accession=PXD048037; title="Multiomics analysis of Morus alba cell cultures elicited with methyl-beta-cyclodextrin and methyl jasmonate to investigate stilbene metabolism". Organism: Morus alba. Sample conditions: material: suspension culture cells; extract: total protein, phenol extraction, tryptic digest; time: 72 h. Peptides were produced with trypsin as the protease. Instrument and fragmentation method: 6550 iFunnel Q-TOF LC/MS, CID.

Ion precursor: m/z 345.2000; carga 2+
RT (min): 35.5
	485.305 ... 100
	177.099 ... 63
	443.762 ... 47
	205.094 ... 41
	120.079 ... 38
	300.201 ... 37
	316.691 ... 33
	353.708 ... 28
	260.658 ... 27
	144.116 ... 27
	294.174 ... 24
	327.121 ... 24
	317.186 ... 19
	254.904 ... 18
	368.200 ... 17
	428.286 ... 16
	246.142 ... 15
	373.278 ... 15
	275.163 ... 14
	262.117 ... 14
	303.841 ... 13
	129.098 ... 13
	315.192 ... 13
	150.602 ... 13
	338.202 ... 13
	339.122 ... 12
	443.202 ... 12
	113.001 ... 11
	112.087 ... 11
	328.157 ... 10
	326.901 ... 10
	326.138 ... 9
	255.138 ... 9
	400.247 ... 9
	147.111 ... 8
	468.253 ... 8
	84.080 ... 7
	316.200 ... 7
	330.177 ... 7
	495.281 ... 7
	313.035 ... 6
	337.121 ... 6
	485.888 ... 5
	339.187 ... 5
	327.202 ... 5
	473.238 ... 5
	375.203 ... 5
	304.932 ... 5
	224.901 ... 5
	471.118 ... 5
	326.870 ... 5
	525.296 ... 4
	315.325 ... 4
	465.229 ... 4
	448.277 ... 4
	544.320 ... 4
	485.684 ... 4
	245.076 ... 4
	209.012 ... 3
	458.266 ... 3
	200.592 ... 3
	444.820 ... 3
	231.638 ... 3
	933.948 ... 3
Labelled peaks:
147.111,y(1) +K
428.286,y(4) +LPA
485.305,y(5) +G
316.691,y(6)^2 +F
205.094,b(2) +GF
262.117,b(3) +G
375.203,b(4) +L
177.099,a(2)
84.080,imm K-NH3
120.079,imm F
Possible identities: {"GFGLPAK": "90%"}
Elemental formula: C33H52N8O8 | Precursor mass error: -7.8 ppm | Bond coverage: 5 of 6 | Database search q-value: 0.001 | Source protein: ER membrane protein complex subunit 7 beta-sandwich domain-containing protein (L484_008511, W9RLJ8) | Measured neutral mass: 688.385 Da